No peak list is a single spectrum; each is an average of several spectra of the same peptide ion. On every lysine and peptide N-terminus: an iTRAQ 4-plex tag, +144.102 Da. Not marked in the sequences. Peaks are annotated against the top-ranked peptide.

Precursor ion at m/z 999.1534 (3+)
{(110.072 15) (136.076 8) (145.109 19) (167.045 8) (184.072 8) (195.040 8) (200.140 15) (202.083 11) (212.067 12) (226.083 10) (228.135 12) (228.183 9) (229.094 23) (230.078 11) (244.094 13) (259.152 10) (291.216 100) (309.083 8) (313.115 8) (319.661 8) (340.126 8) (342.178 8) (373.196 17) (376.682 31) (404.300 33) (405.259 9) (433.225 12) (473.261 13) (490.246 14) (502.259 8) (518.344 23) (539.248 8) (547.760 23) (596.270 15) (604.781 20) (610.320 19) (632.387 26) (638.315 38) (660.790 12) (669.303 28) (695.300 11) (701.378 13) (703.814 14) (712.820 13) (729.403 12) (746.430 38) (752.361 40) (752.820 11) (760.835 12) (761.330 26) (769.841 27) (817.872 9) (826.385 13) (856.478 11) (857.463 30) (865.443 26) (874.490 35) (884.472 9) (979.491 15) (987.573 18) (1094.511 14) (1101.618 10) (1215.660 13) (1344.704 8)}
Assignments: 291.216 [y1], 404.300 [y2], 518.344 [y3], 632.387 [y4], 746.430 [y5], 874.490 [y6], 987.573 [y7], 1101.618 [y8], 1215.660 [y9], 1344.704 [y10], 729.403 [y11²⁺], 259.152 [b1], 373.196 [b2], 638.315 [b4], 319.661 [b4²⁺], 752.361 [b5], 376.682 [b5²⁺], 865.443 [b6], 433.225 [b6²⁺], 979.491 [b7], 490.246 [b7²⁺], 1094.511 [b8], 547.760 [b8²⁺], 604.781 [b9²⁺], 669.303 [b10²⁺], 712.820 [b11²⁺], 769.841 [b12²⁺], 826.385 [b13²⁺], 857.463 [y6-NH3], 539.248 [b8-NH3²⁺], 596.270 [b9-NH3²⁺], 660.790 [b10-NH3²⁺], 703.814 [b11-H2O²⁺], 760.835 [b12-H2O²⁺], 761.330 [b12-NH3²⁺], 817.872 [b13-NH3²⁺], 473.261 [a3], 610.320 [a4], 184.072 [internal SN-H2O], 200.140 [internal NL-CO], 202.083 [internal SN], 226.083 [internal NE-H2O], 228.135 [internal NL], 229.094 [internal NN], 230.078 [internal ND], 244.094 [internal NE], 342.178 [internal NLN], 110.072 [imm H], 145.109 [intact tag]
Sequence: NNQHNLNDNESNLENNIQNNNIK
Confidence: 0.99
Other possibilities: none close
PTMs: only the fixed ones
Theoretical neutral mass: 2994.4383 Da

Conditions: The sample was sourced from Plasmodium falciparum. Fragmentation mode: HCD.